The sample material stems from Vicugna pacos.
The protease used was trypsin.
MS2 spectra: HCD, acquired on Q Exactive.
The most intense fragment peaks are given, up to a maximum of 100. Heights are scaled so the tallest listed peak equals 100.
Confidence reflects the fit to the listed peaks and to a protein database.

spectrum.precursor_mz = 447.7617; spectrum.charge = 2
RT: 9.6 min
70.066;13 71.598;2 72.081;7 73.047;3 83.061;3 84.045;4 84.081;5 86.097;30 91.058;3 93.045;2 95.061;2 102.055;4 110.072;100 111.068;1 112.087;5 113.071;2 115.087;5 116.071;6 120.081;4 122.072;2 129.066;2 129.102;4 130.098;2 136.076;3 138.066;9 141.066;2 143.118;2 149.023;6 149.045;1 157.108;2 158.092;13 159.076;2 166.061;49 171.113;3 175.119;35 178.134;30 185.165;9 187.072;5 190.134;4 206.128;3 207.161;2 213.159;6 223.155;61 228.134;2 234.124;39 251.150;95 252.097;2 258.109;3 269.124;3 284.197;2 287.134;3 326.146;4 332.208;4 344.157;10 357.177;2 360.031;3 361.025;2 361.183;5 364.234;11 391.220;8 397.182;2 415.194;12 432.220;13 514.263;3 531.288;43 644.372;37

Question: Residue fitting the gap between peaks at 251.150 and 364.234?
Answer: The spacing comes out at 113.084. That corresponds to leucine or isoleucine (L/I), residue mass 113.084.

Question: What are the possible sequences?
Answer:
1. LHIVAGER | 99%

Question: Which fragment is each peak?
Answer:
175.119: y1
361.183: y3
432.220: y4
531.288: y5
644.372: y6
391.220: y7++
251.150: b2
364.234: b3
157.108: y1-H2O
158.092: y1-NH3
287.134: y2-NH3
344.157: y3-NH3
415.194: y4-NH3
514.263: y5-NH3
223.155: a2
129.066: int(AG)
143.118: int(VA-CO)
159.076: int(GE-CO)
171.113: int(VA)
185.165: int(IV-CO)
187.072: int(GE)
213.159: int(IV)
228.134: int(VAG)
258.109: int(AGE)
284.197: int(IVA)
357.177: int(VAGE)
72.081: immonium V
84.045: immonium E-H2O
86.097: immonium L/I
102.055: immonium E
110.072: immonium H
112.087: immonium R-NH3

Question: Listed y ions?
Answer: y1, y3, y4, y5, y6 and y7.

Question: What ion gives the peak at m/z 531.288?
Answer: The ion y5 accounts for m/z 531.288: the last 5 residues (VAGER), charge 1+.